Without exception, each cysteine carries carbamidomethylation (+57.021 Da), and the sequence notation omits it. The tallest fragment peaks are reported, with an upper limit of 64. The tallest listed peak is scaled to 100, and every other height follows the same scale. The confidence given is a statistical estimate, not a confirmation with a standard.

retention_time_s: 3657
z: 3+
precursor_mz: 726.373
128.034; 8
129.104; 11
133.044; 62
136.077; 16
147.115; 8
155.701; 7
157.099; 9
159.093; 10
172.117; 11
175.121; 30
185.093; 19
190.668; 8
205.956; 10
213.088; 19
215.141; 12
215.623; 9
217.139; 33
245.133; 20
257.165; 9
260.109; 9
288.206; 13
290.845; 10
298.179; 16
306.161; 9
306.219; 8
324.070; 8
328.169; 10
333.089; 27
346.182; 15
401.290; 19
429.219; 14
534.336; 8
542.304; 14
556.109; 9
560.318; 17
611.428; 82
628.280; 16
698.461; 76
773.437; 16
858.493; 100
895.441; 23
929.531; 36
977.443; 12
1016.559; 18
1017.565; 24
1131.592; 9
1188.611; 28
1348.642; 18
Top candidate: MLTTLIGVCGDSACSPLLLR
Assignment confidence: firm, 99%
Elemental formula: C92H161N25O29S3
Theoretical neutral mass: 2176.1054 Da
Explained intensity: 74%
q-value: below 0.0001
From protein: Protein purity of essence (LOC113494523, A0A7E5VK81)
Location: 1599-1618
Organism: Trichoplusia ni
Residues the ladder does not order: M1-L2, T4-L5, I6-V8, P16-L17
Ion assignments:
internal GV-CO: 129.104
imm(C(cam)): 133.044
internal GV: 157.099
y1: 175.121
internal SP: 185.093
internal LT: 215.141
a2: 217.139
b2: 245.133
internal VC: 260.109
y2: 288.206
internal SPL: 298.179
y5++: 306.219
b3-H2O: 328.169
internal CGD: 333.089
b3: 346.182
y3: 401.290
b4-H2O: 429.219
b5-H2O: 542.304
b5: 560.318
y5: 611.428
y6: 698.461
y7: 858.493
y8: 929.531
y9: 1016.559
y10: 1131.592
y11: 1188.611
y12: 1348.642

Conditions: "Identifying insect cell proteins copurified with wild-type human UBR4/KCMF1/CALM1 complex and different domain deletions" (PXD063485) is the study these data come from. Source organism: Trichoplusia ni. Sample conditions: strain: High Five cells; material: purified recombinant human UBR4/KCMF1/CALM1 complex with copurified insect proteins; extract: HisTrap affinity and size-exclusion purification. Enzymatic digestion was performed using trypsin. The fragmentation method was HCD, and the measurements were made on Orbitrap Exploris 480.